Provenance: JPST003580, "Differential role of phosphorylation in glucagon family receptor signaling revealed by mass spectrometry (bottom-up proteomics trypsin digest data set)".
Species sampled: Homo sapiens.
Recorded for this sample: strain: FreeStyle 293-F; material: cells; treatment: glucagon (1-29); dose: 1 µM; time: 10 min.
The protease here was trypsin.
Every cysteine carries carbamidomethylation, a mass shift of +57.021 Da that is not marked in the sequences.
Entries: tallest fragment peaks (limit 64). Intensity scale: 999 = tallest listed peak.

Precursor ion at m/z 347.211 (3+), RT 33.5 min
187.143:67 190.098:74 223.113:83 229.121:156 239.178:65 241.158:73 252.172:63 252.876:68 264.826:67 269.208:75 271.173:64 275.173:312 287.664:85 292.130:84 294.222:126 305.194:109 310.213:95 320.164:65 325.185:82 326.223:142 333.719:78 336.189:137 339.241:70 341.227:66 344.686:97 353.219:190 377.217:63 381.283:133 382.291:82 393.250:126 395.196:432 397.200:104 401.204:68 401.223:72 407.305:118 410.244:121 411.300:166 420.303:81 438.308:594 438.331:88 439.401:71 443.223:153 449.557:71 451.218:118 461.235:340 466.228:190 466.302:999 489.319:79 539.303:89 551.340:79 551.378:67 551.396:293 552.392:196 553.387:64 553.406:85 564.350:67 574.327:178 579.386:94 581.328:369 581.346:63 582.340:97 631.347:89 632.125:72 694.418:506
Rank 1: [Gln->pyro-Glu]-QKILLSQAR
Conf.: 0.50
Alternative assignments: -
Neutral mass: 1038.611 Da
Matched peaks: 287.664 = y5++; 333.719 = b6++; 336.189 = b3-NH3+; 353.219 = b3+; 438.308 = a4+; 466.302 = b4+; 574.327 = y5+; 579.386 = b5+